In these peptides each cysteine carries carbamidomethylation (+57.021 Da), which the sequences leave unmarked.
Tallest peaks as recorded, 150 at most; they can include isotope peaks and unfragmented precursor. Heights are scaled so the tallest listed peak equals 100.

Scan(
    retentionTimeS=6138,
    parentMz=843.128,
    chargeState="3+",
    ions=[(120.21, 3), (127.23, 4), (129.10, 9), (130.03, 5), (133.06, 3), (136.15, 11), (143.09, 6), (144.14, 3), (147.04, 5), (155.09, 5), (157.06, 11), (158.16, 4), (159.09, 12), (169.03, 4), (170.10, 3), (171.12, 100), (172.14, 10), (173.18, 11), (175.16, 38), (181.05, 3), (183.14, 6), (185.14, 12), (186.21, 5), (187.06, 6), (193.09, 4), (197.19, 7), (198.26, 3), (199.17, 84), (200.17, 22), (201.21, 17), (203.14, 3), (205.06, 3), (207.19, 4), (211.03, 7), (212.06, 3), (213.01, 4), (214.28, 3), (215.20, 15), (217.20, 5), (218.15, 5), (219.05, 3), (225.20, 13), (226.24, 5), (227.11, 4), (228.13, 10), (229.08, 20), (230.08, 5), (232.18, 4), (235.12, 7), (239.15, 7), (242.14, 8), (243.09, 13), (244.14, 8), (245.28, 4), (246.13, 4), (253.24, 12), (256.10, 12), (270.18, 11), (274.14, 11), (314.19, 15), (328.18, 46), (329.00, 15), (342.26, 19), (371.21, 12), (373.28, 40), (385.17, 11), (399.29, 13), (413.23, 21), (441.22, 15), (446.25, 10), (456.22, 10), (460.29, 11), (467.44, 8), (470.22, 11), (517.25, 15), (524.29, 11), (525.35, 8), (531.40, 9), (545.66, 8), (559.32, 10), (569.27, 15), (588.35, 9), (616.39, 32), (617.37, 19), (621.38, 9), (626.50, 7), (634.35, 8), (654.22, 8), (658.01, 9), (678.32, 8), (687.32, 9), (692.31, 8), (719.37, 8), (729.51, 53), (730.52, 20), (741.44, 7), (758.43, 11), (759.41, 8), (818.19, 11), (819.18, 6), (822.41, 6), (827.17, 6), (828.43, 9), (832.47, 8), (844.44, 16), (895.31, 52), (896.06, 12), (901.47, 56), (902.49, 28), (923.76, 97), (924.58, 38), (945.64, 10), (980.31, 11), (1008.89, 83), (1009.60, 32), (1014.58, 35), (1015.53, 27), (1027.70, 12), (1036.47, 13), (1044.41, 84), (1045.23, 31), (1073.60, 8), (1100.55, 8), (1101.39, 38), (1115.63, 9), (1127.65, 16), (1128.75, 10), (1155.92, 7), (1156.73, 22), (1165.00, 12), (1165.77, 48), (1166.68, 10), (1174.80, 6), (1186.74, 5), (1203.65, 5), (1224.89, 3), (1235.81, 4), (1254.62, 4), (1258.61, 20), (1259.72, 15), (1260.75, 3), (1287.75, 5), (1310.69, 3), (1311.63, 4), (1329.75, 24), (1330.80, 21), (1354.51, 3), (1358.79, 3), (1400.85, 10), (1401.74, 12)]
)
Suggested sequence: VVELAGIGPGPHAAMILGDLGADVVR 0.99
Chemical formula: C112H187N31O33S
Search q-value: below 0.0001
Protein: Alpha-methylacyl-CoA racemase (MSMEI_5050, I7GEX0)
Protein positions: 10-35
Observed mass: 2526.362 Da
Fragment assignments:
a2: 171.12
y1: 175.16
b2: 199.17
y2: 274.14
b3: 328.18
y3: 373.28
b4: 441.22
y5: 559.32
b6: 569.27
y6: 616.39
y7: 729.51
y7 13C: 730.52
y16^2+: 818.19
y18^2+: 895.31
y9: 901.47
y9 13C: 902.49
y19^2+: 923.76
y20^2+: 980.31
y21^2+: 1008.89
y10: 1014.58
y10 13C: 1015.53
y22^2+: 1044.41
y23^2+: 1100.55
y11 or b12: 1127.65
y12: 1258.61
y12 13C: 1259.72
y13: 1329.75
y13 13C: 1330.80
y14 or b15: 1400.85

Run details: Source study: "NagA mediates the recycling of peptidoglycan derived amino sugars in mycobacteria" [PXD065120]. The specimen is from Mycolicibacterium smegmatis. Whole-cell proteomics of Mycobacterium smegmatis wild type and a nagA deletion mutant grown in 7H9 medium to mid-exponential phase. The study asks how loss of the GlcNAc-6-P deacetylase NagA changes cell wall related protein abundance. Experimental condition: material: whole cells; medium: Middlebrook 7H9; time: mid-exponential phase (OD600 0.8); genotype: nagA deletion mutant. The digesting enzyme was trypsin. The mass spectrometer used for acquisition was Orbitrap Fusion. Fragments were measured at unit resolution, so match them within 0.5 m/z.